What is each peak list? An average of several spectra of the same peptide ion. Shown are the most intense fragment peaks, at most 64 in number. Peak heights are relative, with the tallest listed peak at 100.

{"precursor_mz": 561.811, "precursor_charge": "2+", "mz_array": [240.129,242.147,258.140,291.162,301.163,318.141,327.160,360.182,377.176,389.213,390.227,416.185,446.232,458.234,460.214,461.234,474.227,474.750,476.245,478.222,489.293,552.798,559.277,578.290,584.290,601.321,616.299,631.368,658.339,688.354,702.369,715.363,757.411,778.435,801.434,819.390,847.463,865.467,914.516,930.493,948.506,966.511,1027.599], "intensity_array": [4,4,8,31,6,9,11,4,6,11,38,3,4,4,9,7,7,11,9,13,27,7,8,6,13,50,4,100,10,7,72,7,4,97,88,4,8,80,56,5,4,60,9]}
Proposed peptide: GVTSFAAVVSGK, probability 99%
Modified residues: none
Explained intensity: 57%
Bonds covered: 7 of 11
What each peak is:
240.129  b3-H2O
242.147  int(AAV)
258.140  b3
291.162  y3
327.160  b4-H2O
377.176  int(SFAA)
389.213  int(FAAV)
390.227  y4
474.227  b5-H2O
474.750  y10-H2O++
489.293  y5
552.798  prec-H2O++
616.299  b7-H2O
631.368  y7
715.363  b8-H2O
778.435  y8
847.463  y9-H2O
865.467  y9
948.506  y10-H2O
966.511  y10

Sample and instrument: The sample was obtained from Zea mays. The method of fragmentation was CID.